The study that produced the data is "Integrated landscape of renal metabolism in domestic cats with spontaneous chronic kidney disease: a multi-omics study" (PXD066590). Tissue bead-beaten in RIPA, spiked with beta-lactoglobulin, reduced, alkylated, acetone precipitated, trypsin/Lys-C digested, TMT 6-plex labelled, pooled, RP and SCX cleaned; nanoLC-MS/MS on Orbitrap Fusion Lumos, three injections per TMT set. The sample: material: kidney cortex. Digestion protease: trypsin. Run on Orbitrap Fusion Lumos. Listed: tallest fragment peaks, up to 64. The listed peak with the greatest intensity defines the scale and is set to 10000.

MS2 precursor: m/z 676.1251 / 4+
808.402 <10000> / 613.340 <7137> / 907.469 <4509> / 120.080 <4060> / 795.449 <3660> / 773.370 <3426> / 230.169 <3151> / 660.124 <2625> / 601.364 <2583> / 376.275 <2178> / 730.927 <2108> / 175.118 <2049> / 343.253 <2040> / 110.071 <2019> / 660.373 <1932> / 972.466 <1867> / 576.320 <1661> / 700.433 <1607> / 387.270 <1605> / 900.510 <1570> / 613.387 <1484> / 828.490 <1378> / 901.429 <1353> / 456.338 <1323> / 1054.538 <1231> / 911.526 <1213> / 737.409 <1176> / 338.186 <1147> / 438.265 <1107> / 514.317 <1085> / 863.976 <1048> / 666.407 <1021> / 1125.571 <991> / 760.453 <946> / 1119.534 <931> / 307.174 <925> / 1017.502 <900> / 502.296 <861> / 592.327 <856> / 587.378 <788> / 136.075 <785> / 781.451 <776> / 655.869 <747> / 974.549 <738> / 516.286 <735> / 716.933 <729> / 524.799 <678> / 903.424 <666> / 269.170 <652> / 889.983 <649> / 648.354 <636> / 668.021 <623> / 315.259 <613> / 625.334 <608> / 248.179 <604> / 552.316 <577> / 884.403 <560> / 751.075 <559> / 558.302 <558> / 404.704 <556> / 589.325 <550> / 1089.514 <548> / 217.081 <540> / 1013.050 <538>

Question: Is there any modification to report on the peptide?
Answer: Yes. Mods: a TMT 6/10/11-plex tag on the N-terminus, a TMT 6/10/11-plex tag on K8 and oxidation on M12.

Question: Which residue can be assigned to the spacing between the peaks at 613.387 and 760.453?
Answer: A difference of 147.066 is observed; it matches phenylalanine (F), residue mass 147.068.

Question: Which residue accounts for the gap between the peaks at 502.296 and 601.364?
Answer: gap=99.068; residue=valine (V); residue mass=99.068

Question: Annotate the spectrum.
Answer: y1 +R 175.118 | y3 +LV 387.270 | y4 +D 502.296 | y5 +V 601.364 | y6 +V 700.433 | y7 +Q 828.490 | b1 +[TMT6plex]-I 343.253 | b3 +NG 514.317 | b4 +V 613.387 | b5 +F 760.453 | b7 +VD 974.549 | b8^2 +K[TMT6plex] 666.407 | b9^2 +E 730.927 | b10^2 +E 795.449 | b11^2 +H 863.976 | b11^3 576.320 | b12^3 +M[Oxidation] 625.334 | b13^3 +Q 668.021 | y8-CH4SO 911.526 | a1 315.259 | p-CH4SO^4 660.124 | immonium H 110.071 | immonium F 120.080 | cleaved tag 230.169 | p-CH4SO^4 13C 660.373

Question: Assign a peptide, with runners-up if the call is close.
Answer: [TMT6plex]-INGVFVDK[TMT6plex]EEHM[Oxidation]QVVDLVR
Confidence: 99%
Probable second peptide in the scan: [TMT6plex]-GGTFTDVFAQC[Carbamidomethyl]PGGQVR/3 at m/z 676.01, with y5 516.286 | b4 592.327 | y6 613.340 | y7 773.370 | b6 808.402 | y8 901.429 | b7 907.469 | y9 972.466 | b8 1054.538 | y10 1119.534 | b9 1125.571